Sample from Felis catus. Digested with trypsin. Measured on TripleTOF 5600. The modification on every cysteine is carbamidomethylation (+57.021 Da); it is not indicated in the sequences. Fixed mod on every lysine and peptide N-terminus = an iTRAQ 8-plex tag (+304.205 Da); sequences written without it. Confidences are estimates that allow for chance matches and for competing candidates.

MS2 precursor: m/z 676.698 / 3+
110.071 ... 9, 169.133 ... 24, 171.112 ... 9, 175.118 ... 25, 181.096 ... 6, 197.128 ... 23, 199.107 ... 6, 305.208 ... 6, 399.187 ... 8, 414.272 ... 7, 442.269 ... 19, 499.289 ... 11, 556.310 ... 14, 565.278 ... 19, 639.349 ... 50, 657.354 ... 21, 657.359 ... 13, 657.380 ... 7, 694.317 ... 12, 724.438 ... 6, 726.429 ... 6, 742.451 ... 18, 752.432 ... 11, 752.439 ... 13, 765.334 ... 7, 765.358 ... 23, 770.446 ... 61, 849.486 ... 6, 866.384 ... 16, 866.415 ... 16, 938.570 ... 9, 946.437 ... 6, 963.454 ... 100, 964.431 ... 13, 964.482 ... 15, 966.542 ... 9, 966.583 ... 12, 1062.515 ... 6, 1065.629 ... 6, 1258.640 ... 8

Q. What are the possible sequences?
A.
  HGGTIPVVPTAEFQDR (0.99)

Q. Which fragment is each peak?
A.
- y8+, 963.454
- b5+, 770.446
- b4-H2O+, 639.349
- y1+, 175.118
- int. PV-CO, 169.133
- y6+, 765.358
- int. PV, 197.128
- b1+, 442.269
- y4+, 565.278
- a5+, 742.451
- y7+, 866.415
- b3+, 556.310
- b5-H2O+, 752.439
- b4+, 657.359
- y5+, 694.317
- b7+, 966.583
- b2+, 499.289
- a7+, 938.570
- int. PT-CO, 171.112
- imm. H, 110.071
- int. PTAE, 399.187
- y11+, 1258.640
- a1+, 414.272
- int. PT-H2O, 181.096
- y8-NH3+, 946.437
- int. PT, 199.107
- b6-H2O+, 849.486
- y9+, 1062.515
- b8+, 1065.629

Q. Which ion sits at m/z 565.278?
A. Ion: y4+. m/z: 565.278. Corresponds to the last 4 residues (FQDR), charge 1+.

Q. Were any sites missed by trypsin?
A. None were missed.

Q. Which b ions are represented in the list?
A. b1, b2, b3, b4, b5, b7 and b8.